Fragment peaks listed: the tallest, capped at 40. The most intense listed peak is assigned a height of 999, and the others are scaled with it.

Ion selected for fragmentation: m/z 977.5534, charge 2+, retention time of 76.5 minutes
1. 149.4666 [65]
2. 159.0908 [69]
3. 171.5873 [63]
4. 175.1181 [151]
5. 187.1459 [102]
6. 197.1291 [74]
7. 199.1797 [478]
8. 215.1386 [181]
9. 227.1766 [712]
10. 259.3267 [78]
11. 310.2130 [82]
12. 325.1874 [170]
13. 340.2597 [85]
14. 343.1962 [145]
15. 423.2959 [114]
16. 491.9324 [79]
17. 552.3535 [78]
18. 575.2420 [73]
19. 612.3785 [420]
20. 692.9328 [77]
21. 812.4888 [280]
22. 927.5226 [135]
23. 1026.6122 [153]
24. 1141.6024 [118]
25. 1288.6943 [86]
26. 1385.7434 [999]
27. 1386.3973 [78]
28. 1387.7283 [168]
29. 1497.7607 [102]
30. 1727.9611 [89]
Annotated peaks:
175.1181,y1
612.3785,y5
812.4888,y7
927.5226,y8
1026.6122,y9
1141.6024,y10
1288.6943,y11
1385.7434,y12
1727.9611,y15
227.1766,b2
340.2597,b3
423.2959,b4-H2O
199.1797,a2
187.1459,int. LT-CO
197.1291,int. VP
215.1386,int. LT
325.1874,int. VPQ
343.1962,int. LTQ
ID: LILTQPFDVDTVPQLVR (prob. 0.99)
PTMs: none | Elemental formula: C90H148N22O26 | Theoretical neutral mass: 1953.0935 Da | Error: -0.6 ppm | Share of listed intensity explained: 82% | Bonds covered: 10 of 16 | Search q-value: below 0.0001 | Source protein: Mce family lipoprotein LprK (lprK, A0A2I7W2S2) | Organism: Mycobacterium tuberculosis | Precursor neutral mass: 1953.092 Da | Order not fixed by the main ion series: T4-Q5, T11-V12, P13-V16

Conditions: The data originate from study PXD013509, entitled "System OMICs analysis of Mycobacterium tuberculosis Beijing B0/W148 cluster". Organism: Mycobacterium tuberculosis. The proteins were cleaved with trypsin. Source instrument: Q Exactive.